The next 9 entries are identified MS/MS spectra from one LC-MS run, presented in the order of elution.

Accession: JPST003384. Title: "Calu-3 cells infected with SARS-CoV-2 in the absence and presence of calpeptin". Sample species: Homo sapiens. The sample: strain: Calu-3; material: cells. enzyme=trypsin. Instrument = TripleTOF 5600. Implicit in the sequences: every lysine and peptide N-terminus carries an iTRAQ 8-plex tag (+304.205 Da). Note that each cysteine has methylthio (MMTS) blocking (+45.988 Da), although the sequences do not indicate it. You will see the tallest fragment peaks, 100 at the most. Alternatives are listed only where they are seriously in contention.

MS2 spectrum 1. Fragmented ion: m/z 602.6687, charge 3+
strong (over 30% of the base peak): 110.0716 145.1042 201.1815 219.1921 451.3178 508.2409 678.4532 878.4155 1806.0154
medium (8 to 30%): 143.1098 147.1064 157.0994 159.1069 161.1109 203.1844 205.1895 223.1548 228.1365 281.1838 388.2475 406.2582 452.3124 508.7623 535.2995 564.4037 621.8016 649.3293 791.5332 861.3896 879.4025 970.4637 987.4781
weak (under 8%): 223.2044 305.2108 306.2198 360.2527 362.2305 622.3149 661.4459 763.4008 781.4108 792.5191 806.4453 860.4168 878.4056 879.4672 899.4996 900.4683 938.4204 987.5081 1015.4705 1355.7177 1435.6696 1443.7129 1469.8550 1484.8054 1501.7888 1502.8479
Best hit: TENNDHINLK
Confidence in the match: 0.99
Error: -2.8 ppm | Intensity explained: 48% | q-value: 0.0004
Annotated peaks:
878.42	b5
110.07	imm H
451.32	y1
508.24	b6(2+)
678.45	y3
535.30	b2
564.40	y2
406.26	b1
861.39	b5-17
987.48	a6
228.14	int IN
621.80	b8(2+)
791.53	y4
1015.47	b6
305.21	tag ion
763.40	b4
860.42	b5-18

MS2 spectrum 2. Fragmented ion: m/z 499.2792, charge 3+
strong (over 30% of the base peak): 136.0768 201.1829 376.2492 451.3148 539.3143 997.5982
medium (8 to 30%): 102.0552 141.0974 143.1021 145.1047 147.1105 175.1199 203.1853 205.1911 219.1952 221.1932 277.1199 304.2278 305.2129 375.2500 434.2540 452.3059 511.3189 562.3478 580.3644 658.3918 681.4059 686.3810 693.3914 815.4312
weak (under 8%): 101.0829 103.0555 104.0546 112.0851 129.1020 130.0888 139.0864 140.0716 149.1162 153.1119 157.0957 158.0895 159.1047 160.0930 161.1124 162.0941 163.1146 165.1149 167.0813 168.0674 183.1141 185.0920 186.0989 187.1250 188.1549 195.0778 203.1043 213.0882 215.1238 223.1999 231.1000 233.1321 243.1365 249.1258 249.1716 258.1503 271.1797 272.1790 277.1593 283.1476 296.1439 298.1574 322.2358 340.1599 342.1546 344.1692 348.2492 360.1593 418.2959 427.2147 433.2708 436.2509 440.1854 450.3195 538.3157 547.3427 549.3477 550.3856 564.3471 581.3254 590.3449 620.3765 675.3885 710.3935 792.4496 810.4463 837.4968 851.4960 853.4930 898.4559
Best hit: AYFETEK
Confidence in the match: 0.99
Error: -1.5 ppm | Intensity explained: 46% | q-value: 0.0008
Annotated peaks:
376.25	b1
539.31	b2
451.31	y1
136.08	imm Y
511.32	a2
686.38	b3
305.21	tag ion
580.36	y2
681.41	y3
815.43	b4
658.39	a3
102.06	imm E
562.35	y2-18
277.12	int FE
348.25	a1
898.46	b5-18
792.45	y4-18
810.45	y4

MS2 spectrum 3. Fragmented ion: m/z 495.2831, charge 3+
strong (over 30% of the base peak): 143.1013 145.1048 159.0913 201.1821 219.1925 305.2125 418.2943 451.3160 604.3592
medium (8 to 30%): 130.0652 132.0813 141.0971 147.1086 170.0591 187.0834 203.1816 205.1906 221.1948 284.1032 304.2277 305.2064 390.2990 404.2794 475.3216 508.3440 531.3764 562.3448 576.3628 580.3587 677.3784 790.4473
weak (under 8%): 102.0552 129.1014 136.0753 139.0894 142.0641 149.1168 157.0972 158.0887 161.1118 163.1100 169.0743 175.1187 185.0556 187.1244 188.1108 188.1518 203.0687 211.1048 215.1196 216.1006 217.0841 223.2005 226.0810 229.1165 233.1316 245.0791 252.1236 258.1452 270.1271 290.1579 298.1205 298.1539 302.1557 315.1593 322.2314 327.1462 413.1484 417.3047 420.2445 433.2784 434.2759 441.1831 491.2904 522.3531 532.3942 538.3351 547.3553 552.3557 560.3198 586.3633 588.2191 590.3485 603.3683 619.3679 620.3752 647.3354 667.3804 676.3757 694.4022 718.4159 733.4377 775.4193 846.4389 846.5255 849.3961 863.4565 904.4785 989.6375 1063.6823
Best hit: LGEWNEK
Confidence in the match: 0.99
Error: -1.2 ppm | Intensity explained: 41% | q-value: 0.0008
Annotated peaks:
159.09	imm W
451.32	y1
418.29	b1
604.36	b3
305.21	tag ion
475.32	b2
576.36	a3
677.38	y3-17
390.30	a1
580.36	y2
790.45	b4
562.34	y2-18
904.48	b5
694.40	y3
102.06	imm E
863.46	y4-17

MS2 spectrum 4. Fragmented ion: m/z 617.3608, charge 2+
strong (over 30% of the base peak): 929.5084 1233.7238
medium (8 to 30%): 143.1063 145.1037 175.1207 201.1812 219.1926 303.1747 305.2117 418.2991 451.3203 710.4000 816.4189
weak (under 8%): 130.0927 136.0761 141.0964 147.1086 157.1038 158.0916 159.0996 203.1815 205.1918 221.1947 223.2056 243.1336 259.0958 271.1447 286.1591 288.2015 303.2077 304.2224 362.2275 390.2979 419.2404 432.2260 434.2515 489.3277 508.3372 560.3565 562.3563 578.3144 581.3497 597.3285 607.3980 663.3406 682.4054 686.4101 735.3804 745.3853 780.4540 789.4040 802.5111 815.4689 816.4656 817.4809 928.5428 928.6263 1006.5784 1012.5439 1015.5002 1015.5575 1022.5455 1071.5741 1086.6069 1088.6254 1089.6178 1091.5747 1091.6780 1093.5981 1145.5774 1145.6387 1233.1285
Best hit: LAALEEQR
Confidence in the match: 0.90
Error: +3.2 ppm | Intensity explained: 17% | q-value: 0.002
Annotated peaks:
816.42	y7
175.12	y1
418.30	b1
303.17	y2
305.21	tag ion
745.39	y6
390.30	a1
158.09	y1-17
802.51	b5
432.23	y3
489.33	b2

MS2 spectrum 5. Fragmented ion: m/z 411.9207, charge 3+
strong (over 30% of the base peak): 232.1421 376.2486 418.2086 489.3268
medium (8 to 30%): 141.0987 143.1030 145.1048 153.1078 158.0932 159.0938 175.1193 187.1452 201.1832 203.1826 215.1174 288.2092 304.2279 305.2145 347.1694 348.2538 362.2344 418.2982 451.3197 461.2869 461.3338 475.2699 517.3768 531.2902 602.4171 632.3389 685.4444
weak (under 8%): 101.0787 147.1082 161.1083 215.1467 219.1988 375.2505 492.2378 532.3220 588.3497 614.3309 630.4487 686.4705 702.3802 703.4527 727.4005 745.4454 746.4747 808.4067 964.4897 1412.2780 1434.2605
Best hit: ALLTLADGR
Confidence in the match: 0.99
Error: +0.6 ppm | Intensity explained: 60% | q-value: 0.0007
Annotated peaks:
376.25	b1
232.14	y2
489.33	b2
418.21	y4
531.29	y5
158.09	y1-17
305.21	tag ion
632.34	y6
175.12	y1
461.33	a2
348.25	a1
602.42	b3
685.44	b4-18
215.12	y2-17
347.17	y3
703.45	b4
614.33	y6-18
727.40	y7-18

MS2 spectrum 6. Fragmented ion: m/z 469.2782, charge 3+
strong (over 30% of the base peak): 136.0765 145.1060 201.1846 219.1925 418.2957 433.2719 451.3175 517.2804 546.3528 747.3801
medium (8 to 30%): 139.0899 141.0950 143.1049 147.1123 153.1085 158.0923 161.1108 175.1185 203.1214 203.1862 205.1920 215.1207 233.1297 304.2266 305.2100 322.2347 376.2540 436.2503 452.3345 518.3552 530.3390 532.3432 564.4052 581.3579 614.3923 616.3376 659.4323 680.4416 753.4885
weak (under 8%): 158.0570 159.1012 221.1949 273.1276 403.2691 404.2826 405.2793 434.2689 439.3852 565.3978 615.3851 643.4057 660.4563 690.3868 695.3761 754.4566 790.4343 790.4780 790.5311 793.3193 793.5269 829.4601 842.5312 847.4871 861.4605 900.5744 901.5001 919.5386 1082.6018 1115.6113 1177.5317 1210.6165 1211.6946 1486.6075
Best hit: QLLMVGGLDR
Confidence in the match: 0.95
Error: +4.4 ppm | Intensity explained: 36% | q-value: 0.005
Annotated peaks:
433.27	b1
546.35	b2
517.28	y5
747.38	y7
305.21	tag ion
175.12	y1
659.43	b3
616.34	y6
158.09	y1-17
518.36	a2
405.28	a1
790.48	b4

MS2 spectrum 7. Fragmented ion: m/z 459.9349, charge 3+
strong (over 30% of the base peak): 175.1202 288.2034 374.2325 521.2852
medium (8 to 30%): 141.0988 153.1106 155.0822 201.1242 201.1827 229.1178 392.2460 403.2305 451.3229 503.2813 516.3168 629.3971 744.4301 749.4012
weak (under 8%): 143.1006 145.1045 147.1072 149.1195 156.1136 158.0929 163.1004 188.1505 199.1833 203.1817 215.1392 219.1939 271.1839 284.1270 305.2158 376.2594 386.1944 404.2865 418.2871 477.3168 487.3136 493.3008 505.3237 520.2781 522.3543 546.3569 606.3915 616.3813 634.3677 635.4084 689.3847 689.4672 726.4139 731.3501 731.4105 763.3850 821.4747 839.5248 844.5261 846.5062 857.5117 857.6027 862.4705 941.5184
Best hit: SEIDLLDIR
Confidence in the match: 0.99
Error: +0.8 ppm | Intensity explained: 65% | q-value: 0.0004
Annotated peaks:
288.20	y2
521.29	b2
175.12	y1
201.12	int ID-28
516.32	y4
392.25	b1
749.40	b4
744.43	y6
403.23	y3
629.40	y5
229.12	int ID
503.28	b2-18
493.30	a2
158.09	y1-17
305.22	tag ion
634.37	b3
726.41	y6-18
862.47	b5
857.51	y7

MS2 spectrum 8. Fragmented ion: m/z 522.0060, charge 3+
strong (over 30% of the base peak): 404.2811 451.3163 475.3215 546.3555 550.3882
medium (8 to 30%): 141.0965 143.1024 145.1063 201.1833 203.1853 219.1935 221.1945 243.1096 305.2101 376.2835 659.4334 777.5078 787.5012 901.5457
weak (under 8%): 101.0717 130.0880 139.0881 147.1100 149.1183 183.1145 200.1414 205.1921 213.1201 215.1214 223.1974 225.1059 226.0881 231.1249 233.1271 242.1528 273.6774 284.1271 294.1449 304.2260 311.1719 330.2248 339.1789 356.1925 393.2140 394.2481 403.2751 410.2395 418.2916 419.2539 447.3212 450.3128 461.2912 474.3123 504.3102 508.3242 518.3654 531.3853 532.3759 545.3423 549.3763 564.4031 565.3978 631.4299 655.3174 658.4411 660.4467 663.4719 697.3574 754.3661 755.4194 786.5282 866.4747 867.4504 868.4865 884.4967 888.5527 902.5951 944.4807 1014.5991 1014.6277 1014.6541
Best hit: VAALQNLVK
Confidence in the match: 0.99
Error: -0.5 ppm | Intensity explained: 59% | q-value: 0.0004
Annotated peaks:
546.36	b3
451.32	y1
475.32	b2
550.39	y2
404.28	b1
659.43	b4
901.55	b6
787.50	b5
243.11	int QN
777.51	y4
376.28	a1
518.37	a3
356.19	int LQN
1014.63	b7
663.47	y3
101.07	imm Q
447.32	a2
888.55	y5-17
545.34	y7(2+)
532.38	y2-18
884.50	b6-17

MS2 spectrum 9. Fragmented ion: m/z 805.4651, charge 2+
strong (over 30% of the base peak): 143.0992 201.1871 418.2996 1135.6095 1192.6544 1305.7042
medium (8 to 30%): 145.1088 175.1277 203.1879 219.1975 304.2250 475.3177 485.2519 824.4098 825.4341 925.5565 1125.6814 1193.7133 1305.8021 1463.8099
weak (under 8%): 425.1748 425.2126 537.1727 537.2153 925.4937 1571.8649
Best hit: IGPITPLEFYR
Confidence in the match: 0.90
Error: -1.6 ppm | Intensity explained: 47% | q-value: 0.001
Annotated peaks:
1192.65	y10
418.30	b1
1135.61	y9
475.32	b2
1125.68	b8
485.25	y3
925.49	y7